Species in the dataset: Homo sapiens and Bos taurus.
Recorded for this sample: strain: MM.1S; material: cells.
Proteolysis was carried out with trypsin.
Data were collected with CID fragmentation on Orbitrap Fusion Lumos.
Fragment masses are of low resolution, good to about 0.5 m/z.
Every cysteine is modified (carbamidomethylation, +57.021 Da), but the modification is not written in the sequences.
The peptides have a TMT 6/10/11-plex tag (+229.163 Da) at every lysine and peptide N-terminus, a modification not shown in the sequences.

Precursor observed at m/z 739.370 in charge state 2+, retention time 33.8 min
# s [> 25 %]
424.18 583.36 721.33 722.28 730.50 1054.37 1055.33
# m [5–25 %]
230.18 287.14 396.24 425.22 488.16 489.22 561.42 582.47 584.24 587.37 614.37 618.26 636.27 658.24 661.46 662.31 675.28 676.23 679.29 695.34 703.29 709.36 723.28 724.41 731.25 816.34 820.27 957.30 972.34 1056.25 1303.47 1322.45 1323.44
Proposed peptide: GHPHSASSPSER - 99%
Mods: only the fixed ones
Intensity explained: 49%
Cleavages seen: 7 of 11
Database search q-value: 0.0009
Protein: Condensin complex subunit 2 (NCAPH, Q15003)
Measured neutral mass: 1476.725 Da
Order not shown by the fragments: S5-A6, P9-E11
Assigned peaks: 1054.37 [y_10], 424.18 [b_2], 1055.33 [y_10 isotope], 730.50 [precursor-H2O^2+], 396.24 [a_2], 662.31 [y_6], 820.27 [y_8], 287.14 [b_1], 1303.47 [b_11], 587.37 [y_11-H2O^2+], 488.16 [y_4], 957.30 [y_9], 658.24 [b_4], 972.34 [b_8-H2O], 425.22 [b_2 isotope], 816.34 [b_6], 731.25 [precursor-NH3^2+]